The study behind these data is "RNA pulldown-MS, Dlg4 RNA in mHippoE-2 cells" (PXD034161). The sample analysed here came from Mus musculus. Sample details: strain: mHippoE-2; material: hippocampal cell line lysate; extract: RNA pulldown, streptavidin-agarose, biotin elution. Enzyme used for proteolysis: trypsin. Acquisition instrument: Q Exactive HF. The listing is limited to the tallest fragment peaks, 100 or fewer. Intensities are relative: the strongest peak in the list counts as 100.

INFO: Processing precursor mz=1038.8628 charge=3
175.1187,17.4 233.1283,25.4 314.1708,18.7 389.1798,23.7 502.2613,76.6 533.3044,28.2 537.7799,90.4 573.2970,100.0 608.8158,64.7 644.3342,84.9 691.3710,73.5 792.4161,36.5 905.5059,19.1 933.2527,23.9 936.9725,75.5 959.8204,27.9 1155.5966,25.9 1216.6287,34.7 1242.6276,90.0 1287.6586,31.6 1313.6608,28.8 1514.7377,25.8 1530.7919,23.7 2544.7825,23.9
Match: RSGTISTSAAAAAAALEASNASSYLTSASSLAR (probable, 90%)
Chemical formula: C128H216N40O50
Precursor mass error: +2.5 ppm
Matched intensity: 86%
Bond coverage: 14 of 32
Protein match: E3 ubiquitin-protein ligase UBR5 (Ubr5, Q80TP3)
Protein's organism: Mus musculus
Order not fixed by the main ion series: R1-A11, L16-A18, S19-N20, S23-Y24, S27-A28, S29-A32
What each peak is:
b13^2 573.30
b12^2 537.78
y12 1242.63
b15^2 644.33
b11^2 502.26
b21^2 936.97
y7 691.37
b14^2 608.82
y8 792.42
b14 1216.63
b15 1287.66
y13 1313.66
y5 533.30
y11 1155.60
y15 1514.74
y9 905.51
internal ALE 314.17
y1 175.12